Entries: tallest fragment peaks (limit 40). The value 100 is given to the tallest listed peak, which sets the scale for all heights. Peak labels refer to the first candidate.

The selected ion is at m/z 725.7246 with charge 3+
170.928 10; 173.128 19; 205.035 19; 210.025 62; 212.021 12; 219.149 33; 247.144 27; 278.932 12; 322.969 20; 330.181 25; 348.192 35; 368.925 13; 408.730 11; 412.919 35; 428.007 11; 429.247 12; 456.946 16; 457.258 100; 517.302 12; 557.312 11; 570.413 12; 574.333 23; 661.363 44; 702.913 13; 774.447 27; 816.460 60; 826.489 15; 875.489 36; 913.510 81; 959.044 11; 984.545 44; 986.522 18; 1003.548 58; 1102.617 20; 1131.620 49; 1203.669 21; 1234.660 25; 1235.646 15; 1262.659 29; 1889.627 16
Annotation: {"y7": 816.460, "y7++": 408.730, "y8": 913.510, "y8++": 457.258, "b8": 826.489, "b10": 984.545, "b11": 1131.620, "b12": 1262.659, "b11-H2O++": 557.312, "a12": 1234.660}
Call: VALRTLGDTGFMPPDKITRS - highly likely
Modifications: none
Chemical formula: C95H159N27O29S
Calculated mass: 2174.1518 Da
Precursor error: +0.1 ppm
Explained intensity: 38%
Backbone bonds with an ion: 5 of 19
Likely also present: FVTVQTISGTGALR (2+), giving b2 247.144, b3 348.192, y6 574.333, y7 661.363, y8 774.447, y9 875.489, y10 1003.548, y11 1102.617, y12 1203.669

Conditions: Species listed for the study: Homo sapiens and Mus musculus. Enzyme: trypsin. These spectra were measured on Q Exactive.